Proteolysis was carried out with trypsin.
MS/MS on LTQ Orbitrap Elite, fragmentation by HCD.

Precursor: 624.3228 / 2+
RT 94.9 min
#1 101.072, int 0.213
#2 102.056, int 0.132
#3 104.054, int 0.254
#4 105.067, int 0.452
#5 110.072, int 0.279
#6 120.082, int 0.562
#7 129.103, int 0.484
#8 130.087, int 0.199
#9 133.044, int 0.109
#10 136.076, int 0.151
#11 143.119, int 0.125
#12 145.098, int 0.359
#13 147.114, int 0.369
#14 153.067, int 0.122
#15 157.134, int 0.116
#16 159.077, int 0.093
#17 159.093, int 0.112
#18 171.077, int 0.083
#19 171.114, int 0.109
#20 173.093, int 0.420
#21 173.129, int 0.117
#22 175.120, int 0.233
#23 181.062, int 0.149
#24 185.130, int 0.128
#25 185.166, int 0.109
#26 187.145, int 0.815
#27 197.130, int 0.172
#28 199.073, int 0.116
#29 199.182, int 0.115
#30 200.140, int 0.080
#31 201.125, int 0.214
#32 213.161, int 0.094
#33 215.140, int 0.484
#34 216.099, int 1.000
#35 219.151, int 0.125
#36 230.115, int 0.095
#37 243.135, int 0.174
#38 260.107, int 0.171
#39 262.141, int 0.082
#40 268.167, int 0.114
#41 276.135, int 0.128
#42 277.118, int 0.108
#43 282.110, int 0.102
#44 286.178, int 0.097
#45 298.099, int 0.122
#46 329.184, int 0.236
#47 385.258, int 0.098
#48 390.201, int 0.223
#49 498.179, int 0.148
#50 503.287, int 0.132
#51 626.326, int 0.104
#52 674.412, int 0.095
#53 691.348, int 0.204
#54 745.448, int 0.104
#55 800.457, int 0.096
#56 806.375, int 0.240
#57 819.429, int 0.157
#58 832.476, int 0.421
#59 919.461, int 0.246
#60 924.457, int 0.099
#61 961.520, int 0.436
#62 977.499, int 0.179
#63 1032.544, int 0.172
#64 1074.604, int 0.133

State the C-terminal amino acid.
It is lysine (K).

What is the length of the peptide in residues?
It has 12 residues.

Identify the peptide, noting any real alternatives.
SQLLDGMLGADK, 0.99

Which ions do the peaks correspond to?
147.114 y1, 262.141 y2, 390.201 y4, 503.287 y5, 691.348 y7, 806.375 y8, 919.461 y9, 1032.544 y10, 216.099 b2, 329.184 b3, 129.103 y1-H2O, 130.087 y1-NH3, 199.073 b2-NH3, 101.072 imm(Q), 104.054 imm(M)

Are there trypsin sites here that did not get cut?
No site was missed.